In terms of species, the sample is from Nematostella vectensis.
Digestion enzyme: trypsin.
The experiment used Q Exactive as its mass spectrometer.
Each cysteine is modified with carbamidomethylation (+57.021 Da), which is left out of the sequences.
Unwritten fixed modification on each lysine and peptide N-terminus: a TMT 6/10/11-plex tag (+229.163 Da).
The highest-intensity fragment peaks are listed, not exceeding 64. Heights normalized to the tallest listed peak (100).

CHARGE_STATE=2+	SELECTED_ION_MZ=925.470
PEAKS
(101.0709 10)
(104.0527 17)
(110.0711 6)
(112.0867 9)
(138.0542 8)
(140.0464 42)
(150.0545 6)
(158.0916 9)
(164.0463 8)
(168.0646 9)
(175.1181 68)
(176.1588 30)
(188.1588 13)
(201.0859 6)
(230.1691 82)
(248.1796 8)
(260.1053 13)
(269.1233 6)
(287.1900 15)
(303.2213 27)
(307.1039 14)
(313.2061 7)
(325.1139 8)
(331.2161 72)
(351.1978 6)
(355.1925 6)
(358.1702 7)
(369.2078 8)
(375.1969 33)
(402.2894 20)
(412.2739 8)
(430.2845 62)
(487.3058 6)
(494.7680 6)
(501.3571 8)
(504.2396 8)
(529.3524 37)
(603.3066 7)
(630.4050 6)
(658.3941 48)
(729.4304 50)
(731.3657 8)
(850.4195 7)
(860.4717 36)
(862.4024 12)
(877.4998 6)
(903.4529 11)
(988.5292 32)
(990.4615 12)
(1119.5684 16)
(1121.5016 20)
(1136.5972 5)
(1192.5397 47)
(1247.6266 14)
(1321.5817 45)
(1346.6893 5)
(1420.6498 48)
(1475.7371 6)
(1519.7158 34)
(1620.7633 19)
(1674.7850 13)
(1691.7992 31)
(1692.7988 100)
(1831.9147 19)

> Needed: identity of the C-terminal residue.
R, arginine.

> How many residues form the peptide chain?
Residue count: 14.

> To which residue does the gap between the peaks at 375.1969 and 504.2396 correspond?
Difference 129.0427, in line with glutamate (E) (residue mass 129.0426).

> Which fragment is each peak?
- 175.12: y1
- 375.20: y3
- 504.24: y4
- 603.31: y5
- 731.37: y6
- 862.40: y7
- 990.46: y8
- 1121.50: y9
- 1192.54: y10
- 1321.58: y11
- 1420.65: y12
- 1519.72: y13
- 331.22: b1
- 430.28: b2
- 529.35: b3
- 658.39: b4
- 729.43: b5
- 860.47: b6
- 988.53: b7
- 1119.57: b8
- 1247.63: b9
- 1346.69: b10
- 1475.74: b11
- 158.09: y1-NH3
- 358.17: y3-NH3
- 412.27: b2-H2O
- 303.22: a1
- 402.29: a2
- 501.36: a3
- 201.09: internal EA
- 260.11: internal MQ
- 101.07: imm. Q
- 104.05: imm. M
- 112.09: imm. R-NH3
- 230.17: cleaved tag

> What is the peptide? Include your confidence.
TVVEAMQMQVEAER
Chance of being right: 0.99

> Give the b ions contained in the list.
b1, b2, b3, b4, b5, b6, b7, b8, b9, b10 and b11.

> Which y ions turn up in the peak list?
y1, y3, y4, y5, y6, y7, y8, y9, y10, y11, y12 and y13.

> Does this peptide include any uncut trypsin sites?
Missed cleavages: none.